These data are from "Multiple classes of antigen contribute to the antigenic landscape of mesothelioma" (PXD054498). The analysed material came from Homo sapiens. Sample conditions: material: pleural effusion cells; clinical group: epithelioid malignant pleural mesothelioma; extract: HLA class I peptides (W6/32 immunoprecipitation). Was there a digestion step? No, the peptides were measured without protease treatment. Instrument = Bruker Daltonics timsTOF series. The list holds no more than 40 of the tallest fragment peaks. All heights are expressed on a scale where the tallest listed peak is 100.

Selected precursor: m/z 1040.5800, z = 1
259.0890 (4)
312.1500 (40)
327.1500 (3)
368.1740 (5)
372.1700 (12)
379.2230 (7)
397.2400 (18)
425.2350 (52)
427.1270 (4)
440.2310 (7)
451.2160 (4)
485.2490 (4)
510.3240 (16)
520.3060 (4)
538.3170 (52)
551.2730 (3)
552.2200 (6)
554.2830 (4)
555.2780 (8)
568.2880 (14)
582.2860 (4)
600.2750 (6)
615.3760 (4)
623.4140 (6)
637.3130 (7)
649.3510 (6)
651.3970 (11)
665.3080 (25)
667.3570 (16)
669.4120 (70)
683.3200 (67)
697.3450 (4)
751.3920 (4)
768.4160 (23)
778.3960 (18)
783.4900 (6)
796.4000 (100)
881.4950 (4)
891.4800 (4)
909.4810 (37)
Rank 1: EELPVDIIL
Match confidence: very high, 99%
Mods: none
Formula: C48H81N9O16
Calculated monoisotopic mass: 1039.5801 Da
Precursor mass error: -7.1 ppm
Share of listed intensity explained: 75%
Observed mass: 1039.573 Da
Ions assigned: [(259.0890, "b2+"), (312.1500, "int PVD"), (372.1700, "b3+"), (425.2350, "int LPVD"), (451.2160, "b4-H2O+"), (538.3170, "int PVDII"), (568.2880, "b5+"), (651.3970, "y6-H2O+"), (665.3080, "b6-H2O+"), (669.4120, "y6+"), (683.3200, "b6+"), (778.3960, "b7-H2O+"), (796.4000, "b7+"), (881.4950, "a8+"), (891.4800, "b8-H2O+"), (909.4810, "b8+")]